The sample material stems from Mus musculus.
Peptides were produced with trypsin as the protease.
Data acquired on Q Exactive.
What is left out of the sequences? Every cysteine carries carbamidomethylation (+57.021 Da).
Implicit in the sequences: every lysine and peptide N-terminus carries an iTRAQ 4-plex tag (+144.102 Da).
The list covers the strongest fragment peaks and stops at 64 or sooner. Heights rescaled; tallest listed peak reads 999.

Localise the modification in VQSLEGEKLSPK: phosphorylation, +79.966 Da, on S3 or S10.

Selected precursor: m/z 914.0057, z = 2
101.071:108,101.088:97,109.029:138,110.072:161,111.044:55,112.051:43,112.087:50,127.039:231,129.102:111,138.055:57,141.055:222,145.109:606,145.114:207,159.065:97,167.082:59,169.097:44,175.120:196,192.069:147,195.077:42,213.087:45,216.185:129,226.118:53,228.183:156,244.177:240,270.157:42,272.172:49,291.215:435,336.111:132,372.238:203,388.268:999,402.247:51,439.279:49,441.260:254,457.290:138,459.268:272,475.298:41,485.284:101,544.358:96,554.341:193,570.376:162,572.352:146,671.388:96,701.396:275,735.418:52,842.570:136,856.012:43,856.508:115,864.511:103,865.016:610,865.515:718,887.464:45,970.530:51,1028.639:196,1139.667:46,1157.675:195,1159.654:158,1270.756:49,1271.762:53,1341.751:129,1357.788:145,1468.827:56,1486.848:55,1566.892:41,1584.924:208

What is seen for b_3+ at 459.268, b_5+ at 701.396 and b_8+ at 1159.654 fits S10 and does not fit S3. The modified site is S10, giving VQSLEGEKLS(+79.97)PK.

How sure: 0.99
Assignments: 291.215 y_1+ +K | 388.268 y_2+ +P | 244.177 b_1+ +V | 372.238 b_2+ +Q | 459.268 b_3+ +S | 572.352 b_4+ +L | 701.396 b_5+ +E | 887.464 b_7+ +GE | 1159.654 b_8+ +K | 457.290 y_3-H3PO4+ | 570.376 y_4-H3PO4+ | 842.570 y_5-H3PO4+ | 1028.639 y_7-H3PO4+ | 1157.675 y_8-H3PO4+ | 1270.756 y_9-H3PO4+ | 1357.788 y_10-H3PO4+ | 441.260 b_3-H2O+ | 554.341 b_4-H2O+ | 1341.751 b_10-H3PO4+ | 671.388 b_10-H3PO4++ | 216.185 a_1+ | 544.358 a_4+ | 865.016 p-H3PO4++ | 402.247 int(EK) | 101.071 imm(Q) | 145.109 whole tag | 865.515 p-H3PO4++ iso1 | 1271.762 y_9-H3PO4+ iso1